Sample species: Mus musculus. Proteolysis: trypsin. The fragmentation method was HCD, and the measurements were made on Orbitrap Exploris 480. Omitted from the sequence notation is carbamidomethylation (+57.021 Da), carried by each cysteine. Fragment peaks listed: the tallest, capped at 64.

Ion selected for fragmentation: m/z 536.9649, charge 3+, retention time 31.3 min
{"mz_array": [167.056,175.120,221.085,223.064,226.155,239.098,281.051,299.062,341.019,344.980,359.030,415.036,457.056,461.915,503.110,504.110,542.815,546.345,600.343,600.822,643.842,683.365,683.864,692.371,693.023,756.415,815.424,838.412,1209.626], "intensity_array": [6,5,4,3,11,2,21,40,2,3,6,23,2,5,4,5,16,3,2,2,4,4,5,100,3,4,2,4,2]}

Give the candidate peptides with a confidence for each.
  PKPSDLRPGDVSGKR, 0.99

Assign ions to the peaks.
y1 at 175.120 | b2 at 226.155 | y13+++ at 461.915 | y10++ at 542.815 | y5 at 546.345 | y12++ at 643.842 | y13-H2O++ at 683.365 | y13-NH3++ at 683.864 | y13++ at 692.371 | y14++ at 756.415 | y8 at 815.424